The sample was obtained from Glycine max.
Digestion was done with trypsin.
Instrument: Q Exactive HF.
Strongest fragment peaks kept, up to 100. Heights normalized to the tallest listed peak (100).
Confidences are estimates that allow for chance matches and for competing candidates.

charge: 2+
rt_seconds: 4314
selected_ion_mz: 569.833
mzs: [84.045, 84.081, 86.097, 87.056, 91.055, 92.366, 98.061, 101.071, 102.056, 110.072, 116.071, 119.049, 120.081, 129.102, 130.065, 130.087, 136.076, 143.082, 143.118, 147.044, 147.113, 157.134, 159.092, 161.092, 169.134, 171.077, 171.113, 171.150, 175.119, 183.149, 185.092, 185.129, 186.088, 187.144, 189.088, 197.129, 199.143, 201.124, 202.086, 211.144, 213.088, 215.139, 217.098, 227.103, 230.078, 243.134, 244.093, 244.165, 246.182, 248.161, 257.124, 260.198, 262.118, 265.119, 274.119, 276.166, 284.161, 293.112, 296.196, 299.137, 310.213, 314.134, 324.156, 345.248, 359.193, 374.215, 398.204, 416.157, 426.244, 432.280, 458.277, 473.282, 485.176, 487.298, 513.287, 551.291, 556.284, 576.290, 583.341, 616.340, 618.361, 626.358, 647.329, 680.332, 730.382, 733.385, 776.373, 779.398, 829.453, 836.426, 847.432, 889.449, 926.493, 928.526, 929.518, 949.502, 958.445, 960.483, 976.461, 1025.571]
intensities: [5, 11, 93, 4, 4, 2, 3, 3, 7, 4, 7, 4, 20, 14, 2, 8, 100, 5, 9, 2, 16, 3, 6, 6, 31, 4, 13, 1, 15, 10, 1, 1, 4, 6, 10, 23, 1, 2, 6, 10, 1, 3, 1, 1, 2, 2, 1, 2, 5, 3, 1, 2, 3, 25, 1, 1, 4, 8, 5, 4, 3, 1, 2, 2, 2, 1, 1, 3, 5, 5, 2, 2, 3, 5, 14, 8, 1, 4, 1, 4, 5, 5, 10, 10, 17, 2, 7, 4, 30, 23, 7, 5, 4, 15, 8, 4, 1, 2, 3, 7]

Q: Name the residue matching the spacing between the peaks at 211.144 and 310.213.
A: Gap 99.069: valine (V), residue mass 99.068.

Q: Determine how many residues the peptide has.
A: It contains 10 residues.

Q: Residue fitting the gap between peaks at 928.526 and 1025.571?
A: The distance between the peaks is 97.045, which fits the residue mass of proline (P), 97.053.

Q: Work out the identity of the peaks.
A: y1 175.119, y4 487.298, y5 616.340, y6 730.382, y7 829.453, y8 928.526, y9 1025.571, y9(2+) 513.287, b2 211.144, b3 310.213, a2 183.149, internal PVV 296.196, Imm-E-H2O 84.045, Imm-L/I 86.097, Imm-N 87.056, Imm-E 102.056

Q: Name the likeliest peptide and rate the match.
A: IPVVNENVVR - 99%
Probably co-isolated: YENDWSVVK, charge 2, m/z 570.27; its peaks: y1 147.113, y2 246.182, b2 293.112, y3 345.248, y4 432.280, y5 618.361, y6 733.385, y7 847.432